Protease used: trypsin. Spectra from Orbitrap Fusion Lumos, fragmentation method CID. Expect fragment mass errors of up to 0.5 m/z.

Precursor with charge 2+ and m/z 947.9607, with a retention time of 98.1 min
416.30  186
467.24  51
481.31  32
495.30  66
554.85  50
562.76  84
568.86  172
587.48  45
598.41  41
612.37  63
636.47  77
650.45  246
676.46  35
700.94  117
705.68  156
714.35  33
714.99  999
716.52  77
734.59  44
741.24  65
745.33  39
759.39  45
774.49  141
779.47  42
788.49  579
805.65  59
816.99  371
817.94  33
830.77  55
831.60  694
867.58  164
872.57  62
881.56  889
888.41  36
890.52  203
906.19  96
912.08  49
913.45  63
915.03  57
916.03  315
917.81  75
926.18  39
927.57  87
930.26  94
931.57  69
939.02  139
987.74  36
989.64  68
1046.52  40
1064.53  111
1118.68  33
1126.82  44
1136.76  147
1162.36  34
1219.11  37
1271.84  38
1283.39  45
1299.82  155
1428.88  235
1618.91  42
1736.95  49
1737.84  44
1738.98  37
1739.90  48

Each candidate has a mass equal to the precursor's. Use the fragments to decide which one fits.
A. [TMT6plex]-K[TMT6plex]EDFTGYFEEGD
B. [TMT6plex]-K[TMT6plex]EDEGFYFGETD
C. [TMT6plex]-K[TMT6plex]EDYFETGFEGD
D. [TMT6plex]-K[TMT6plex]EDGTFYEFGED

D. Totals of matched b and y ions: 12 for A, 6 for B, 9 for C and 18 for D.

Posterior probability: 0.99
Peak annotations:
467.24 y4
759.39 y6
1064.53 y9
587.48 b1
716.52 b2
831.60 b3
989.64 b5
1136.76 b6
568.86 b6(2+)
1299.82 b7
650.45 b7(2+)
1428.88 b8
714.99 b8(2+)
788.49 b9(2+)
816.99 b10(2+)
881.56 b11(2+)
888.41 y7-H2O
1046.52 y9-H2O
1118.68 b6-H2O
1271.84 a7
939.02 precursor-H2O(2+)